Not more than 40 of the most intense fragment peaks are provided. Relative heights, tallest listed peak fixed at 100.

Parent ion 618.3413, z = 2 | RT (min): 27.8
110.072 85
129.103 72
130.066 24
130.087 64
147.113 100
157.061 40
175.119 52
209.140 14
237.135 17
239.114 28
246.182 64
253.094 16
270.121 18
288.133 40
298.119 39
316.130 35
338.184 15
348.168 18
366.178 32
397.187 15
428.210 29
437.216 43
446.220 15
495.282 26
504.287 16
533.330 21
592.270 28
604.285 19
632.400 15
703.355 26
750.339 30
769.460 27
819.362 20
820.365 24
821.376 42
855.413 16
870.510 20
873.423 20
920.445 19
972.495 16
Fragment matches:
imm. H	110.072
y1-H2O	129.103
y1-NH3	130.087
y1	147.113
internal-HV-CO	209.140
internal-HV	237.135
internal-HT	239.114
y2	246.182
internal-DH	253.094
a3	338.184
b3-H2O	348.168
b3	366.178
b8-H2O²⁺	437.216
b8²⁺	446.220
y9-H2O²⁺	495.282
y9²⁺	504.287
y5	533.330
b5	604.285
y6	632.400
b6	703.355
y7	769.460
y8	870.510
b8-H2O	873.423
b9-H2O	972.495
Top hit: LDHTHVSTVVK, probability 99%
Mods: none
Molecular formula: C54H90N16O17
Monoisotopic mass: 1234.6670 Da
Error: +0.9 ppm
Share of listed intensity explained: 63%
Precursor neutral mass: 1234.668 Da

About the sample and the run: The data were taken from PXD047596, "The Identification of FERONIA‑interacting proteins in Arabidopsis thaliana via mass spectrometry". Material from Arabidopsis thaliana was analysed. The study aims to identify proteins that interact with the receptor-like kinase FERONIA in Arabidopsis thaliana. Proteins were immunoprecipitated from FER-GFP transgenic plants and compared with a GFP control pull-down by mass spectrometry. Proteolytic enzyme: trypsin. Note that the data were acquired on Q Exactive HF-X with HCD fragmentation.